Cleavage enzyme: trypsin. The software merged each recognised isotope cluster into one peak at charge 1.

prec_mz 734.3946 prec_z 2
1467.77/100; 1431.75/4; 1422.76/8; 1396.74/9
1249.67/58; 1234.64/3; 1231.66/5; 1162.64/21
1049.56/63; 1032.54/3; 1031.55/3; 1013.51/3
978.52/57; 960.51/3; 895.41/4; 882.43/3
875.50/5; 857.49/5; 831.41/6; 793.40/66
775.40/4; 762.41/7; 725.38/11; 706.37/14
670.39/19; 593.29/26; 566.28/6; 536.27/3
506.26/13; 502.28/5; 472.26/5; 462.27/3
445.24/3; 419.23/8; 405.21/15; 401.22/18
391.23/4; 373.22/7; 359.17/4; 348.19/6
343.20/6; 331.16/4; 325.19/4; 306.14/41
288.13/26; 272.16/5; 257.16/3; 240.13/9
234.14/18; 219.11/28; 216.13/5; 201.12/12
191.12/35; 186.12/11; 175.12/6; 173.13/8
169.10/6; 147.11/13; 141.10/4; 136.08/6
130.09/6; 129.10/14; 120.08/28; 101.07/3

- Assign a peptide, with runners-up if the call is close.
  AFSLAK[Carbamidomethyl]SLSTGNSK (confidence 0.90)

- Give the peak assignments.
  120.08 imm F; 129.10 y(1)-H2O; 130.09 y(1)-NH3; 147.11 y(1); 173.13 internal SL-CO; 191.12 a(2); 201.12 internal SL; 216.13 y(2)-H2O; 219.11 b(2); 234.14 y(2); 257.16 internal AK[Carbamidomethyl]; 272.16 internal SLA; 288.13 b(3)-H2O; 306.14 b(3); 331.16 y(3)-NH3; 348.19 y(3); 391.23 a(4); 401.22 b(4)-H2O; 405.21 y(4); 419.23 b(4); 472.26 b(5)-H2O; 506.26 y(5); 593.29 y(6); 706.37 y(7); 725.38 p-H2O++; 762.41 b(7); 775.40 y(8)-H2O; 793.40 y(8); 857.49 b(8)-H2O; 875.50 b(8); 960.51 y(9)-H2O; 978.52 y(9); 1031.55 y(10)-H2O; 1032.54 y(10)-NH3; 1049.56 y(10); 1162.64 y(11); 1231.66 y(12)-H2O; 1234.64 b(12); 1249.67 y(12); 1396.74 y(13); 1467.77 p

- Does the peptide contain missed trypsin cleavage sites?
  No site was missed.

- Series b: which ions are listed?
  b2, b3, b4, b7, b8 and b12.

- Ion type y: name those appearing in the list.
  y1, y2, y3, y4, y5, y6, y7, y8, y9, y10, y11, y12 and y13.